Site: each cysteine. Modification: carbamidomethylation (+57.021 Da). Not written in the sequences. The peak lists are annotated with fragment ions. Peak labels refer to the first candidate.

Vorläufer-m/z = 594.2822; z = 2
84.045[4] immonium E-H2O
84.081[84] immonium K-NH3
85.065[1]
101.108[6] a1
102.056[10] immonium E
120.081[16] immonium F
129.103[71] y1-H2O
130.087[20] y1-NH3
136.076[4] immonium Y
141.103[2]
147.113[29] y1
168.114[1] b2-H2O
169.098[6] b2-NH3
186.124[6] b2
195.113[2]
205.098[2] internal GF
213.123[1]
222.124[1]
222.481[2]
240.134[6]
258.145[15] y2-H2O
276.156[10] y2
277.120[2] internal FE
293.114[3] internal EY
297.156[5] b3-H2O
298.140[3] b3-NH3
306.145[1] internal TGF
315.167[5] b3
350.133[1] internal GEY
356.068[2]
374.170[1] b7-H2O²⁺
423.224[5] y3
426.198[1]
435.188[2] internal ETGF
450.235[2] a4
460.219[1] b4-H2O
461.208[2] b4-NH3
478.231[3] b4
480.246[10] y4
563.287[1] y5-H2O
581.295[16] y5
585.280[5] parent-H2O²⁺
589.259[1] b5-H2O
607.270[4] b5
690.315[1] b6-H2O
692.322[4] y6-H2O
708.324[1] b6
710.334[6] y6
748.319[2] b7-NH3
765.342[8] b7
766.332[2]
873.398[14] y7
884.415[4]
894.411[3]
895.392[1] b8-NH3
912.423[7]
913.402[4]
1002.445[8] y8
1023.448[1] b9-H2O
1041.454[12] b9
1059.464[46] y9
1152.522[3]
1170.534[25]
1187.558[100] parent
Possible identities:
- KGEYETGFEK | confident, 99%
Mods: none
Elemental formula: C53H78N12O19
Calculated monoisotopic mass: 1186.5506 Da
Mass error: -0.6 ppm
Intensity explained: 90%
Bond coverage: 9 of 9
From protein: Elongation factor 1-alpha (SMACR_03426, A0A8S8ZCE2)
Position in protein: 414-423
Precursor neutral mass: 1186.550 Da
Order not shown by the fragments: none

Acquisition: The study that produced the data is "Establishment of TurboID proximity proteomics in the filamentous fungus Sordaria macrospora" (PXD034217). Taxonomy: Sordaria macrospora. Experimental condition: material: mycelium; medium: Sordaria Westergaard's medium with 50 nM biotin and 40 mg/L arginine; time: 4 days growth; treatment: biotin boost 10 µM, 30 min; extract: biotin affinity purification (Strep-Tactin). Protease: trypsin. Acquisition was done on Q Exactive HF. Processing: isotope clusters collapsed and converted to charge 1; other peaks left as measured.